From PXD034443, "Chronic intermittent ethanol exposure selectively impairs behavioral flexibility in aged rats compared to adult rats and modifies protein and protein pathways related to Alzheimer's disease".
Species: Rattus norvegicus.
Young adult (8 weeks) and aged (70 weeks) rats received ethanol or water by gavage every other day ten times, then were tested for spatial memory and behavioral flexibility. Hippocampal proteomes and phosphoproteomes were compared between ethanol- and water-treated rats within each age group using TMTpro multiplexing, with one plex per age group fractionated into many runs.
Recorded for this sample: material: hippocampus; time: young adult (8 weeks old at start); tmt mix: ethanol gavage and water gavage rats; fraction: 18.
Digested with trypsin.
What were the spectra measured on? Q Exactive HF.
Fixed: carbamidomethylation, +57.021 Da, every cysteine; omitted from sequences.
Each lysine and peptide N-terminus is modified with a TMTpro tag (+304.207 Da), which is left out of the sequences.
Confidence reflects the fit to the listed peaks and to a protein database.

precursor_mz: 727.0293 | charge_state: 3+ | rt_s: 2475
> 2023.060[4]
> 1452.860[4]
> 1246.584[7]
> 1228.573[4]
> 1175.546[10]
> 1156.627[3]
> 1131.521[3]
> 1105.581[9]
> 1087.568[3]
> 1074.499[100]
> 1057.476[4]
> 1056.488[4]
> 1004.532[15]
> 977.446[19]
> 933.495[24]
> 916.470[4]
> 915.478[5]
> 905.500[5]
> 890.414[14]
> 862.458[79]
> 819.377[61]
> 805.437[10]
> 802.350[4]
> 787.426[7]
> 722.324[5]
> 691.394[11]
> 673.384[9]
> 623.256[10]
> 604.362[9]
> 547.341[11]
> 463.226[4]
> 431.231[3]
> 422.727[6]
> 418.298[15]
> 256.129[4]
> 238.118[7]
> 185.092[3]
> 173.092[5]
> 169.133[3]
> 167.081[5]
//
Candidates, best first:
1) IEGSNGAATPSAPVCGSGSR	0.99
Molecular formula: C82[13C]7H148N26[15N]2O33S | Precursor mass error: +0.0 ppm | Matched intensity: 95% | Backbone bonds with an ion: 15 of 19 | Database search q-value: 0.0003 | Protein's organism: Rattus norvegicus | Precursor neutral mass: 2178.066 Da | Order not fixed by the main ion series: G16-R20
Peak labels: 1074.499 (y11); 862.458 (b6); 819.377 (y8); 933.495 (b7); 977.446 (y10); 418.298 (b1); 1004.532 (b8); 890.414 (y9); 691.394 (b4); 547.341 (b2); 623.256 (y6); 1175.546 (y12); 805.437 (b5); 1105.581 (b9); 604.362 (b3); 673.384 (b4-H2O); 1246.584 (y13); 787.426 (b5-H2O); 238.118 (internal PSA-H2O); 167.081 (internal PS-H2O); 905.500 (a7); 722.324 (y7); 915.478 (b7-H2O); 173.092 (internal AT); 1228.573 (y13-H2O); 1056.488 (y11-H2O); 463.226 (y5); 802.350 (y8-NH3); 916.470 (b7-NH3); 1057.476 (y11-NH3); 256.129 (internal PSA); 185.092 (internal PS); 1087.568 (b9-H2O)